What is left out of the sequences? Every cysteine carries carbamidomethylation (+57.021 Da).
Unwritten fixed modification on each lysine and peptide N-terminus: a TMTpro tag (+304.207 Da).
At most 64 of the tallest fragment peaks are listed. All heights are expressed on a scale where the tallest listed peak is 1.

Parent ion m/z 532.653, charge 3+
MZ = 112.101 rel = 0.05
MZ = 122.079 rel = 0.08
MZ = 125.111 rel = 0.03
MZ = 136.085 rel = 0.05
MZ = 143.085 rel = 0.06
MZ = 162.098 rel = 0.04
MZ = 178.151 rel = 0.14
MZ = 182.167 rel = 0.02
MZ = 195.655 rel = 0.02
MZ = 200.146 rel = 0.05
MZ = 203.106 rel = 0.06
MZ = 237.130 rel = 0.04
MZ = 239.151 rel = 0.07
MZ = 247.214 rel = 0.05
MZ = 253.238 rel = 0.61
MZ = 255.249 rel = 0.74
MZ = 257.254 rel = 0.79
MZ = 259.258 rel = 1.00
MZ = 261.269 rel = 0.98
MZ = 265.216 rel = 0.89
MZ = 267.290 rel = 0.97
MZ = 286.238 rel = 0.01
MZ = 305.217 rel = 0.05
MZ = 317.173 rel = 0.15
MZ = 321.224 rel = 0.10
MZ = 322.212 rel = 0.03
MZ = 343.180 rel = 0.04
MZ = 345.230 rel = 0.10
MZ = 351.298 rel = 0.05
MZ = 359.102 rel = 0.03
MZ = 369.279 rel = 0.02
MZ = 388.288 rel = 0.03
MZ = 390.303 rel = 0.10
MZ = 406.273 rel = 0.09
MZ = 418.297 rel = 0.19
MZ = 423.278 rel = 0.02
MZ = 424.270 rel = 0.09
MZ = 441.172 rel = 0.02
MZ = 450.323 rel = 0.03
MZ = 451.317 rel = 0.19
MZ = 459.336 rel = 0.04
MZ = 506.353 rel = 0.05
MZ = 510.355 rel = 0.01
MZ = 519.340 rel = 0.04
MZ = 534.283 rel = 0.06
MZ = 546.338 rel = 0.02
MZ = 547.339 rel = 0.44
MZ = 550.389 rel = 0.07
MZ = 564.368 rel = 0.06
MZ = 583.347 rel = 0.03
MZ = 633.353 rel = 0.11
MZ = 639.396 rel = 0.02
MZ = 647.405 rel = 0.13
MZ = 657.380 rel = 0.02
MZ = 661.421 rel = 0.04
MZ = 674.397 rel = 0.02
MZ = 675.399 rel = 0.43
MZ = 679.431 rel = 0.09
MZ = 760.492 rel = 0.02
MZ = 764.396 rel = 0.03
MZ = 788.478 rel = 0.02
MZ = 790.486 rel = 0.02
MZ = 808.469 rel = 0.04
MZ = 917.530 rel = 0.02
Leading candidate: IEQLEEVK
Est. probability: 99%
Molecular formula: C59[13C]14H124N12[15N]4O22; Share of listed intensity explained: 18%; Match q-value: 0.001; Protein match: Nischarin (Nisch, A0A9J7EWY4); Protein positions: 392-399; Species: Cricetulus griseus; Observed mass: 1594.937 Da; Order not fixed by the main ion series: none
Assigned peaks:
MZ = 112.101 rel = 0.05 label = ?
MZ = 122.079 rel = 0.08 label = ?
MZ = 125.111 rel = 0.03 label = ?
MZ = 136.085 rel = 0.05 label = ?
MZ = 143.085 rel = 0.06 label = ?
MZ = 162.098 rel = 0.04 label = ?
MZ = 178.151 rel = 0.14 label = ?
MZ = 182.167 rel = 0.02 label = ?
MZ = 195.655 rel = 0.02 label = ?
MZ = 200.146 rel = 0.05 label = ?
MZ = 203.106 rel = 0.06 label = ?
MZ = 237.130 rel = 0.04 label = ?
MZ = 239.151 rel = 0.07 label = ?
MZ = 247.214 rel = 0.05 label = ?
MZ = 253.238 rel = 0.61 label = ?
MZ = 255.249 rel = 0.74 label = ?
MZ = 257.254 rel = 0.79 label = ?
MZ = 259.258 rel = 1.00 label = ?
MZ = 261.269 rel = 0.98 label = ?
MZ = 265.216 rel = 0.89 label = ?
MZ = 267.290 rel = 0.97 label = ?
MZ = 286.238 rel = 0.01 label = ?
MZ = 305.217 rel = 0.05 label = ?
MZ = 317.173 rel = 0.15 label = ?
MZ = 321.224 rel = 0.10 label = ?
MZ = 322.212 rel = 0.03 label = ?
MZ = 343.180 rel = 0.04 label = ?
MZ = 345.230 rel = 0.10 label = ?
MZ = 351.298 rel = 0.05 label = ?
MZ = 359.102 rel = 0.03 label = ?
MZ = 369.279 rel = 0.02 label = ?
MZ = 388.288 rel = 0.03 label = ?
MZ = 390.303 rel = 0.10 label = a1
MZ = 406.273 rel = 0.09 label = ?
MZ = 418.297 rel = 0.19 label = b1
MZ = 423.278 rel = 0.02 label = ?
MZ = 424.270 rel = 0.09 label = ?
MZ = 441.172 rel = 0.02 label = ?
MZ = 450.323 rel = 0.03 label = ?
MZ = 451.317 rel = 0.19 label = y1
MZ = 459.336 rel = 0.04 label = ?
MZ = 506.353 rel = 0.05 label = ?
MZ = 510.355 rel = 0.01 label = ?
MZ = 519.340 rel = 0.04 label = a2
MZ = 534.283 rel = 0.06 label = ?
MZ = 546.338 rel = 0.02 label = ?
MZ = 547.339 rel = 0.44 label = b2
MZ = 550.389 rel = 0.07 label = y2
MZ = 564.368 rel = 0.06 label = ?
MZ = 583.347 rel = 0.03 label = ?
MZ = 633.353 rel = 0.11 label = ?
MZ = 639.396 rel = 0.02 label = ?
MZ = 647.405 rel = 0.13 label = a3
MZ = 657.380 rel = 0.02 label = b3-H2O
MZ = 661.421 rel = 0.04 label = y3-H2O
MZ = 674.397 rel = 0.02 label = ?
MZ = 675.399 rel = 0.43 label = b3
MZ = 679.431 rel = 0.09 label = y3
MZ = 760.492 rel = 0.02 label = ?
MZ = 764.396 rel = 0.03 label = ?
MZ = 788.478 rel = 0.02 label = b4
MZ = 790.486 rel = 0.02 label = ?
MZ = 808.469 rel = 0.04 label = y4
MZ = 917.530 rel = 0.02 label = b5

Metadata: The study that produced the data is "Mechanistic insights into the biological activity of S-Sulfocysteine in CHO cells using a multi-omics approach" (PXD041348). Sample origin: Cricetulus griseus. Experimental condition: run type: fraction series; strain: CHO-K1 GS; material: cells; extract: tryptic peptides, high pH reversed-phase fraction; fraction: fraction 2. The proteins were cleaved with trypsin. Instrument of acquisition: timsTOF Pro.